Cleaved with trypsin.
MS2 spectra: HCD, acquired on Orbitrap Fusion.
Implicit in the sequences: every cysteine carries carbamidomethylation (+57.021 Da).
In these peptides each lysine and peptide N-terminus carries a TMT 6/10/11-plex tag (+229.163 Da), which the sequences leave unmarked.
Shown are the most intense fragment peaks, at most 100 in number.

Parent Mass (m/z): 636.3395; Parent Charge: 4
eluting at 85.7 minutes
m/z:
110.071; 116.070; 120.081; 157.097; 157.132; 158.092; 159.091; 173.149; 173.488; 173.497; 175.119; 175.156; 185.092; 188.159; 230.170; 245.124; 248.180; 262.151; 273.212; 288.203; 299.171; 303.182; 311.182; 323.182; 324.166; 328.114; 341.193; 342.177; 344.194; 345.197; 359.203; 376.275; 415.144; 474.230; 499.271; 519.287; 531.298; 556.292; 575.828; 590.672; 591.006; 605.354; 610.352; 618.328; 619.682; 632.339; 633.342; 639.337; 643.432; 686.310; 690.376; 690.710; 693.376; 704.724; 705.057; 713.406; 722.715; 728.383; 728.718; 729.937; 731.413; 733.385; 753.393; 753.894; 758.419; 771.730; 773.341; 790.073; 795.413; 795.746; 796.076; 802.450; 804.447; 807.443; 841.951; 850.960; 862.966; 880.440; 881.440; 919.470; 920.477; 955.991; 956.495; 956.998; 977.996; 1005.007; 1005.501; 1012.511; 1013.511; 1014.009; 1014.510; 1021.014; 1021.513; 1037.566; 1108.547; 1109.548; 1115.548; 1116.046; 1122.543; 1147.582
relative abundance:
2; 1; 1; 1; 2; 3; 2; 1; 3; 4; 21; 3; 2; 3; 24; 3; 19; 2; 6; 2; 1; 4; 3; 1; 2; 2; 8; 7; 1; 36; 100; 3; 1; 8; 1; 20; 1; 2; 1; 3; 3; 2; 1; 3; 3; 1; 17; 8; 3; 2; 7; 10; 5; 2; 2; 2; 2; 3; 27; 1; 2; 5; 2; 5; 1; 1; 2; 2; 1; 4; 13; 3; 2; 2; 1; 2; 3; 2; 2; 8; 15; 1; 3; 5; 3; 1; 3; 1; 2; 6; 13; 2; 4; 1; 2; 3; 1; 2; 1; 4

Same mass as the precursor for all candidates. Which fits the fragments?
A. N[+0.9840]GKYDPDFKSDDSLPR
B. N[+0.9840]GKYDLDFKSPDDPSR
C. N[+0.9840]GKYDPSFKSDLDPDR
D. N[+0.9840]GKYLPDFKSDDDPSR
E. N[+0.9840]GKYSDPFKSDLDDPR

B, N[+0.9840]GKYDLDFKSPDDPSR. Per candidate, the matched b and y ions number 7 for A, 19 for B, 7 for C, 9 for D and 4 for E.

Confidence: secure
Ions assigned: 120.081 [immonium F]; 157.097 [int. SP-CO]; 158.092 [y1-NH3]; 175.119 [y1]; 185.092 [int. SP]; 230.170 [cleaved tag]; 245.124 [y2-NH3]; 262.151 [y2]; 328.114 [int. PDD]; 341.193 [y3-H2O]; 342.177 [y3-NH3]; 345.197 [b1]; 359.203 [y3]; 415.144 [int. SPDD]; 474.230 [y4]; 519.287 [b5++]; 575.828 [b6++]; 590.672 [b9+++]; 591.006 [b9+++ isotope]; 619.682 [b10+++]; 633.342 [b7++]; 639.337 [y9++]; 686.310 [y6]; 690.376 [b12+++]; 690.710 [b12+++ isotope]; 693.376 [int. GKYD]; 728.718 [b13+++]; 733.385 [y15+++]; 753.393 [y11++]; 773.341 [y7]; 790.073 [b15+++]; 1037.566 [b5]